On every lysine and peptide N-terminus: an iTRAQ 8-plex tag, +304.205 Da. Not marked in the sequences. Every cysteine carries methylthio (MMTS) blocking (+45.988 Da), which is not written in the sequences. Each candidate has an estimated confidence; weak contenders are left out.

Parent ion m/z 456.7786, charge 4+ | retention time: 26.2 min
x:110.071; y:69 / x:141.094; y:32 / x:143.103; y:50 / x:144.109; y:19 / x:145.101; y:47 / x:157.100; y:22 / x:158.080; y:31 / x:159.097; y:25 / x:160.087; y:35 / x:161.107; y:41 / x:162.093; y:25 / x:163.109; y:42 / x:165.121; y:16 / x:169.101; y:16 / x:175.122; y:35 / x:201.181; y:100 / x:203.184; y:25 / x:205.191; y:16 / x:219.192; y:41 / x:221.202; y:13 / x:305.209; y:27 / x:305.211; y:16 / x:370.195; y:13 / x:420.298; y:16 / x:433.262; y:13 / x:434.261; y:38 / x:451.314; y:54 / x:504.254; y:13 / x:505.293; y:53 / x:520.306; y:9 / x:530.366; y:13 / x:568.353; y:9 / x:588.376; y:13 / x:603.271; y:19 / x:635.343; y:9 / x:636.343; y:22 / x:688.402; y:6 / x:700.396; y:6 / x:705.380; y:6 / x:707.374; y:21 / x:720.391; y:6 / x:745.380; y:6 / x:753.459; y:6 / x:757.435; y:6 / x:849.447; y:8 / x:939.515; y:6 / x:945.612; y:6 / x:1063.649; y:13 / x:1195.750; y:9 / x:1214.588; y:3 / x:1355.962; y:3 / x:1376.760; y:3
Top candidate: EAMAPKHK, very strong, 99%
Molecular formula: C60[13C]21H138N21[15N]3O20S
Error: -0.1 ppm
Bonds covered: 6 of 7
Protein: Beta-casein (CSN2, P02666)
Location: 115-122
Protein's organism: Bos taurus
Stretches of unproven order: P5-K6
Fragment ions:
  110.07 immonium H
  305.21 intact tag
  434.26 b1
  451.31 y1
  505.29 b2
  588.38 y2
  636.34 b3
  707.37 b4

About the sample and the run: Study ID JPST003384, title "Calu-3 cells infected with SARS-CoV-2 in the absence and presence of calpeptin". Species: Homo sapiens. Cell lysate proteins digested and fractionated (apparently cation exchange, CEX fractions); 85 min LC gradient on a TripleTOF 5600. Sample details: strain: Calu-3; material: cells. Proteolytic enzyme: trypsin. Spectra from TripleTOF 5600.